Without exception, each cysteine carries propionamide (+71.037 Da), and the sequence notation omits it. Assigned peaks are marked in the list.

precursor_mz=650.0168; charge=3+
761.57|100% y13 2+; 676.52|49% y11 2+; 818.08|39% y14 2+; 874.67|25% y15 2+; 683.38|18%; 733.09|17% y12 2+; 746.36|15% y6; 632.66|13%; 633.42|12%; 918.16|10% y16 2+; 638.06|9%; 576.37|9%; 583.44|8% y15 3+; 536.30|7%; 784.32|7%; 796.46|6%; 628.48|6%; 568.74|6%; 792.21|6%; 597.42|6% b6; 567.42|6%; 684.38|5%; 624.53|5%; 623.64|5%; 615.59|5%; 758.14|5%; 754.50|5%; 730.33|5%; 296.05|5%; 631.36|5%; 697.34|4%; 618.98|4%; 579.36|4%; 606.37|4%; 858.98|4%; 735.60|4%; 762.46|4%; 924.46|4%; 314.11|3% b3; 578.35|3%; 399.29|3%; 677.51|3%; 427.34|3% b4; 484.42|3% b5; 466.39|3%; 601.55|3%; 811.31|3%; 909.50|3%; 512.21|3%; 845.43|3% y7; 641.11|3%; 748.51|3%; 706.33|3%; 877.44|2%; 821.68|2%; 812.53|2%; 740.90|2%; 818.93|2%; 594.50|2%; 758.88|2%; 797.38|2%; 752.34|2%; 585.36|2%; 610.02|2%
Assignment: ISLLGIPVM[Oxidation]YVPSYSHR
Match confidence: high, 99%
Elemental formula: C90H142N22O24S; Residues the ladder does not order: P7-Y10, P12-R17

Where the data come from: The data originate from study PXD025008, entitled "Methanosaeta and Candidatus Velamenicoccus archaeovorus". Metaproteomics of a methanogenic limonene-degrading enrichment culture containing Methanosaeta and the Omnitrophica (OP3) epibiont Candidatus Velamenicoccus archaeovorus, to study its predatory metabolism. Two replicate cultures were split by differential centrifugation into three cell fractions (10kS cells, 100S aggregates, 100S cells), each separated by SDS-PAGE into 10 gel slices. Digestion: trypsin. Recorded with CID fragmentation (instrument: LTQ Orbitrap Velos). Fragment tolerance: 0.5 m/z.